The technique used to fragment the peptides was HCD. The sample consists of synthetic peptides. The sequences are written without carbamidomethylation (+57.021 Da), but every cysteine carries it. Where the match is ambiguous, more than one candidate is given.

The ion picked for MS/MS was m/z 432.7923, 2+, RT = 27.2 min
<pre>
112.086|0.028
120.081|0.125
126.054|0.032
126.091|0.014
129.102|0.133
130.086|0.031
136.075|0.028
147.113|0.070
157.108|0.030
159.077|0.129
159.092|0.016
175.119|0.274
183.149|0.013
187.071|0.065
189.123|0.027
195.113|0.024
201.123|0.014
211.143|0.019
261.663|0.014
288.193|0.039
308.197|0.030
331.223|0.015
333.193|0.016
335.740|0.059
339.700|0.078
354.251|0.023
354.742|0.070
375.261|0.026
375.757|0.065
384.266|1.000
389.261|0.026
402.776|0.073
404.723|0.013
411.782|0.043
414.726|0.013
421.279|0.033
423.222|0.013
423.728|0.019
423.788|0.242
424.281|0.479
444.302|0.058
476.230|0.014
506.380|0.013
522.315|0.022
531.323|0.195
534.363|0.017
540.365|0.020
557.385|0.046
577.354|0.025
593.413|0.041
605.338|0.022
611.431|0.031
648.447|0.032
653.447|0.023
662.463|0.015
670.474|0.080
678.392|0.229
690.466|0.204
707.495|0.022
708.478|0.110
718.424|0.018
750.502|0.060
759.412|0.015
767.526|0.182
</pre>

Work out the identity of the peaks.
384.266 y6^2
424.281 precursor-NH3^2
175.119 y1
423.788 precursor-H2O^2
690.466 b6
767.526 y6
670.474 y5
375.757 y6-NH3^2
750.502 y6-NH3
335.740 y5^2
444.302 y3
557.385 y4
593.413 int(PLLLR)
421.279 b4
157.108 y1-H2O
308.197 b3
112.086 imm. R-NH3
195.113 b2
653.447 y5-NH3
540.365 y4-NH3
211.143 int(PL)
534.363 b5
331.223 y2
183.149 int(PL-CO)

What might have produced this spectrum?
PPLLLRR
How sure: near certain